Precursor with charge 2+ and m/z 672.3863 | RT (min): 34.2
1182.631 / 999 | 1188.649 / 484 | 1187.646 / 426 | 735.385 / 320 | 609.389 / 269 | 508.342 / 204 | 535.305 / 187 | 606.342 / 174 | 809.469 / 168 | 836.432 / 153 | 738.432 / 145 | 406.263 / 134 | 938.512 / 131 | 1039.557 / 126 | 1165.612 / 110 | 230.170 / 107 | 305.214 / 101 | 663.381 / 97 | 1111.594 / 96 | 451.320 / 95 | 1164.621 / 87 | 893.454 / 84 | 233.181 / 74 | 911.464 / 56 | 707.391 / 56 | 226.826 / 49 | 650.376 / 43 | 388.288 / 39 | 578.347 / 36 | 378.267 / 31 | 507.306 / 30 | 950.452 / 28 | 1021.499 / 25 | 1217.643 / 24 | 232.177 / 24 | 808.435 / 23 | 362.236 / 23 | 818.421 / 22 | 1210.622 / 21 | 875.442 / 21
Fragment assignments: 451.320 y1 +K[TMTpro] | 508.342 y2 +G | 609.389 y3 +T | 738.432 y4 +E | 809.469 y5 +A | 938.512 y6 +E | 406.263 b1 +[TMTpro]-T | 535.305 b2 +E | 606.342 b3 +A | 735.385 b4 +E | 836.432 b5 +T | 893.454 b6 +G | 818.421 b5-H2O | 875.442 b6-H2O | 378.267 a1 | 507.306 a2 | 578.347 a3 | 707.391 a4 | 808.435 a5 | 663.381 p-H2O²⁺ | 305.214 tag ion
Proposed peptide: [TMTpro]-TEAETGK[TMTpro]
Est. probability: 99%
Calculated monoisotopic mass: 1342.7589 Da
Mass error: -0.7 ppm
Matched intensity: 47%
Bond coverage: 6 of 6
From protein: DNA gyrase subunit B (gyrB, Q6MRR8)
Residues: 655-661
Precursor neutral mass: 1342.758 Da

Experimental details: Species: Bdellovibrio bacteriovorus HD100. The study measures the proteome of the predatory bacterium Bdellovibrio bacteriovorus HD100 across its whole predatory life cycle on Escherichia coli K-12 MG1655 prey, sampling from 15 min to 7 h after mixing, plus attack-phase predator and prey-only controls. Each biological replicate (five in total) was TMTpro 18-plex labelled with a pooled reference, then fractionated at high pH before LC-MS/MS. Conditions of this sample: strain: HD100 and K-12 MG1655; material: cell pellet; genotype: wild type; medium: Ca/HEPES buffer. The digestion used trypsin. The instrument used was Orbitrap Fusion Lumos.